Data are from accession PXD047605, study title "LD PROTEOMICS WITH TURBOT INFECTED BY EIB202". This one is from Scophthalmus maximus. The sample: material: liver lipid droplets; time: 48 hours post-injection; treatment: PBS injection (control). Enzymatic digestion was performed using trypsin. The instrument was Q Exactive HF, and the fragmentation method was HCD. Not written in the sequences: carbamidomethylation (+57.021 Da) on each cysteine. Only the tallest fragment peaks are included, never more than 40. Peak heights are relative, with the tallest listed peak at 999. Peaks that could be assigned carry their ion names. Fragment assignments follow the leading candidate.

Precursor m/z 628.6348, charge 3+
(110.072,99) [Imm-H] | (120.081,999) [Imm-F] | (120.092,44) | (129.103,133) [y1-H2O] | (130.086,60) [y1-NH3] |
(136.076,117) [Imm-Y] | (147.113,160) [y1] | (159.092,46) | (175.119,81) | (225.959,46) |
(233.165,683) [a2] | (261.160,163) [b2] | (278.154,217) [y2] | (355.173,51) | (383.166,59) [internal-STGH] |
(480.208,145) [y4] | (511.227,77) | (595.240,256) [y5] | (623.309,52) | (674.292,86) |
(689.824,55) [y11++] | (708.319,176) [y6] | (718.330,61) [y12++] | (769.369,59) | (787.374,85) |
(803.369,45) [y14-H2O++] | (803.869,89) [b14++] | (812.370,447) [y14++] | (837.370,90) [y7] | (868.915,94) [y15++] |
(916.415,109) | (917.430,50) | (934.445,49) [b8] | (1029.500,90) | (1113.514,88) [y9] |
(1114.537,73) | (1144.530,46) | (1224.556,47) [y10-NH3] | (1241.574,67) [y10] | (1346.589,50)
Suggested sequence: FLSTGHQYLEIN(+0.98)SDMK 99%
Elemental formula: C83H126N20O28S
Theoretical neutral mass: 1882.8771 Da
Error: +2.9 ppm
Explained intensity: 81%
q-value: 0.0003
Precursor neutral mass: 1882.883 Da
Order not shown by the fragments: S3-T4, S13-D14